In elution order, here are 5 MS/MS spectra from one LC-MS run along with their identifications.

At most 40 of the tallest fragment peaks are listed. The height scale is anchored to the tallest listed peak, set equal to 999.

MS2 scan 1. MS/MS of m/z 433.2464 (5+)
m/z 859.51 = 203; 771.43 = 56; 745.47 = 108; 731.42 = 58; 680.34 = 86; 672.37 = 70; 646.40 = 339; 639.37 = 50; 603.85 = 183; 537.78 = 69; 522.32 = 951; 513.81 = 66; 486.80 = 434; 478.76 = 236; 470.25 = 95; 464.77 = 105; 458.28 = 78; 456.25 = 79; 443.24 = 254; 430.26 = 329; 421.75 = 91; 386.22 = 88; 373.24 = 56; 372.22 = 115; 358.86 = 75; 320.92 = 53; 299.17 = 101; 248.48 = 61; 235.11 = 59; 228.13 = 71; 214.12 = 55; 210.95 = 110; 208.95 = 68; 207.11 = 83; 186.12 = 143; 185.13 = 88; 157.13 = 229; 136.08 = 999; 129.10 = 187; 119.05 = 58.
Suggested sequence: GKKVDGSVNAYAINVSQKRK 99%
Error: -0.5 ppm; Neutral mass: 2161.196 Da
Annotated peaks:
- Imm-Y, 136.08
- y(9)²⁺, 522.32
- y(8)²⁺, 486.80
- y(5), 646.40
- y(7)²⁺, 430.26
- b(9)²⁺, 443.24
- b(10)²⁺, 478.76
- internal AI-CO, 157.13
- y(7), 859.51
- y(1)-H2O, 129.10
- y(10)²⁺, 603.85
- b(2), 186.12
- y(6), 745.47
- internal AIN, 299.17
- b(10)-NH3²⁺, 470.25
- y(7)-NH3²⁺, 421.75
- b(8)²⁺, 386.22
- internal AI, 185.13
- internal AY-CO, 207.11
- internal IN, 228.13
- b(7), 672.37
- y(9)-NH3²⁺, 513.81
- internal AY, 235.11
- y(6)²⁺, 373.24
- internal VN, 214.12
- y(11)²⁺, 639.37

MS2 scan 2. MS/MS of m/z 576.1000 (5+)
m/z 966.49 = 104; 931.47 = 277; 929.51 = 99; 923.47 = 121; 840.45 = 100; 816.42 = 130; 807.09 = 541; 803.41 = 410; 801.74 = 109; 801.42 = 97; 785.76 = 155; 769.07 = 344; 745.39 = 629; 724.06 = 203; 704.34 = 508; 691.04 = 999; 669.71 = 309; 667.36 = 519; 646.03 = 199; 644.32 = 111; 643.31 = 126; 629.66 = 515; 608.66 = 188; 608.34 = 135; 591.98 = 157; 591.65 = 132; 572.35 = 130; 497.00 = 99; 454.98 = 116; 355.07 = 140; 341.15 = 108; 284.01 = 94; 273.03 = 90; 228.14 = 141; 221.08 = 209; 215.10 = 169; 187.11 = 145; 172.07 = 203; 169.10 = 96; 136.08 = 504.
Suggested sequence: VDGSVNAYAINVSQKRKYRQYM(+15.99)NR 90%
Error: +4.3 ppm; Neutral mass: 2875.464 Da
Annotated peaks:
- y(16)³⁺, 691.04
- y(17)³⁺, 745.39
- y(19)³⁺, 807.09
- y(15)³⁺, 667.36
- y(14)³⁺, 629.66
- Imm-Y, 136.08
- y(18)³⁺, 769.07
- b(2), 215.10
- y(13)³⁺ 13C, 591.98
- a(2), 187.11
- internal IN, 228.14
- y(13)³⁺, 591.65
- b(7), 643.31
- b(4)-H2O, 341.15

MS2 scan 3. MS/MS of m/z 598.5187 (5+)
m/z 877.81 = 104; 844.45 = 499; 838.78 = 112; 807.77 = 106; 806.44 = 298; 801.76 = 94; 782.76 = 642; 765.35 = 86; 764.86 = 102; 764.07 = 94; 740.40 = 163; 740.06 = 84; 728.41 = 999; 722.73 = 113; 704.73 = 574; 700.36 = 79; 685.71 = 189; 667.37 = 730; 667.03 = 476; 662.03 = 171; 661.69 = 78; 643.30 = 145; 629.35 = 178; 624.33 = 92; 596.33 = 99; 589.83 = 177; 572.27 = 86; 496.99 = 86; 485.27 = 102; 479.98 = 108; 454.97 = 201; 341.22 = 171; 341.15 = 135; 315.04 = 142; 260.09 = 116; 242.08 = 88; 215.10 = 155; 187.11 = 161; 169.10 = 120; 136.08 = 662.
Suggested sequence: VDGSVNAYAINVSQKRKYRQYMNRK 90%
Error: +2.0 ppm; Neutral mass: 2987.557 Da
Annotated peaks:
- y(17)³⁺, 728.41
- y(15)³⁺ 13C, 667.37
- Imm-Y, 136.08
- y(18)³⁺, 782.76
- y(16)³⁺, 704.73
- y(20)³⁺, 844.45
- y(15)³⁺, 667.03
- y(19)³⁺, 806.44
- a(2), 187.11
- b(2), 215.10
- b(7), 643.30
- b(4)-H2O, 341.15
- internal DGS, 260.09
- internal DGS-H2O, 242.08
- b(6), 572.27

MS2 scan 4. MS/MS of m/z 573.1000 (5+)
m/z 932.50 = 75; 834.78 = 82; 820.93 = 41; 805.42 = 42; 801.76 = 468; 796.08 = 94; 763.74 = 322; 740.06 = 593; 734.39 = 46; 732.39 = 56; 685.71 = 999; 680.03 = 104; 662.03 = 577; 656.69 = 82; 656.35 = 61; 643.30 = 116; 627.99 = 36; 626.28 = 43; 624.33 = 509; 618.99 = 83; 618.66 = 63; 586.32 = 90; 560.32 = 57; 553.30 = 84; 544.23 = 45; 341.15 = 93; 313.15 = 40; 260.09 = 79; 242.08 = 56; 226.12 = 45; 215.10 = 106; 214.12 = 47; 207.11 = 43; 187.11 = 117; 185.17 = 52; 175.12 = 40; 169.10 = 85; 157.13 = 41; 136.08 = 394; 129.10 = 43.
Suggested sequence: VDGSVNAYAINVSQKRKYRQYMNR picked at isotope +1 90%
Neutral mass: 2860.464 Da (M+1 peak)
Annotated peaks:
- y(16)³⁺, 685.71
- y(17)³⁺, 740.06
- y(15)³⁺, 662.03
- y(14)³⁺, 624.33
- y(19)³⁺, 801.76
- Imm-Y, 136.08
- y(18)³⁺, 763.74
- a(2), 187.11
- b(7), 643.30
- b(2), 215.10
- b(4)-H2O, 341.15
- y(13)³⁺, 586.32
- y(12)³⁺, 553.30
- y(20)³⁺, 834.78
- internal DGS, 260.09
- internal DGS-H2O, 242.08
- internal VN, 214.12
- b(7)-NH3, 626.28
- y(12)-NH3²⁺, 820.93
- y(1), 175.12

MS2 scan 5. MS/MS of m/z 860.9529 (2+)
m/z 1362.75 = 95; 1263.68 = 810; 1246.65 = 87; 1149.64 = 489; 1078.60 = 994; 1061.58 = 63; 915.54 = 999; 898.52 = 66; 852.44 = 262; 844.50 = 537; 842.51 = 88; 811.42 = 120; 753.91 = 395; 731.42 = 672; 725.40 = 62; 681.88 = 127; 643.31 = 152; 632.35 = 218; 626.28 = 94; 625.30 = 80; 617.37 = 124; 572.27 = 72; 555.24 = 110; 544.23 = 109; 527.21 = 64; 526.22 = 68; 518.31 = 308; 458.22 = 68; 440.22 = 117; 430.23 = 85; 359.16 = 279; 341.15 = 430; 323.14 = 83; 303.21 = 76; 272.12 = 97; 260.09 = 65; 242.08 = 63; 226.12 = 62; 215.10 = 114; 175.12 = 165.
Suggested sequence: VDGSVNAYAINVSQKR 99%
Error: +0.5 ppm; Neutral mass: 1719.891 Da
Annotated peaks:
- y(8), 915.54
- y(9), 1078.60
- y(11), 1263.68
- y(6), 731.42
- y(7), 844.50
- y(10), 1149.64
- b(4)-H2O, 341.15
- y(14)²⁺, 753.91
- y(4), 518.31
- b(4), 359.16
- parent-NH3²⁺, 852.44
- y(11)²⁺, 632.35
- y(1), 175.12
- b(7), 643.31
- y(12)²⁺, 681.88
- y(5), 617.37
- y(15)²⁺, 811.42
- b(5)-H2O, 440.22
- b(2), 215.10
- b(6)-NH3, 555.24
- b(3), 272.12
- y(12), 1362.75
- b(7)-NH3, 626.28
- y(11)-NH3, 1246.65
- a(5), 430.23
- b(7)-H2O, 625.30
- y(2), 303.21
- b(6), 572.27
- b(5), 458.22
- y(8)-NH3, 898.52
- internal DGS, 260.09
- internal DGS-H2O, 242.08
- y(9)-NH3, 1061.58
- y(13)²⁺, 725.40

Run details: The origin of the sample is Homo sapiens. Enzyme: trypsin. Acquired with HCD fragmentation.